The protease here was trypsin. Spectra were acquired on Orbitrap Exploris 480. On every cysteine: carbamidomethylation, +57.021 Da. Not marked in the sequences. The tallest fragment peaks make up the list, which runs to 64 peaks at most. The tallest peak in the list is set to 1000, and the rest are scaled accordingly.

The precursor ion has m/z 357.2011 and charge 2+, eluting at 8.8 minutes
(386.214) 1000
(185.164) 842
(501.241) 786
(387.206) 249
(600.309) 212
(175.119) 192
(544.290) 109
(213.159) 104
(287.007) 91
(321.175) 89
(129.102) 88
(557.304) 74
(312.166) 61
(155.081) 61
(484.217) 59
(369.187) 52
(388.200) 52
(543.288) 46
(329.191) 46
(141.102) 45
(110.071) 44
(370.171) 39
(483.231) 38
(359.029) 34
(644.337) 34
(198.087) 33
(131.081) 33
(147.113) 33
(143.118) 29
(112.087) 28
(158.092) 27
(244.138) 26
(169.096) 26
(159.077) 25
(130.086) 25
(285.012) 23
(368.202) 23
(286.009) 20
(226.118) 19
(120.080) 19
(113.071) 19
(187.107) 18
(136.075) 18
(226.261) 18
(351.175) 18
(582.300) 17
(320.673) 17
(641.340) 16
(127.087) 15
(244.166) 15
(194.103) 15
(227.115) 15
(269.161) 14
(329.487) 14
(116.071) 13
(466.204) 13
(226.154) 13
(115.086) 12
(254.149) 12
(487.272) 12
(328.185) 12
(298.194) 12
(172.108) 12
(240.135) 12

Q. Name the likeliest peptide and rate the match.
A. LVDGPGR 0.99

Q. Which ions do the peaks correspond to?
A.
y1: 175.119
y3: 329.191
y4: 386.214
y5: 501.241
y6: 600.309
b2: 213.159
b3: 328.185
y1-NH3: 158.092
y3-NH3: 312.166
y4-H2O: 368.202
y4-NH3: 369.187
y5-H2O: 483.231
y5-NH3: 484.217
y6-H2O: 582.300
a2: 185.164
int(GP-CO): 127.087
int(GP): 155.081
imm(R-NH3): 112.087

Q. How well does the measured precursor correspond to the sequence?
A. Expected m/z 357.2007; deviation +1.2 ppm.

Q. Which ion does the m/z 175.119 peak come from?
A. m/z 175.119 is labelled y1, which refers to the last residue (R), charge 1+.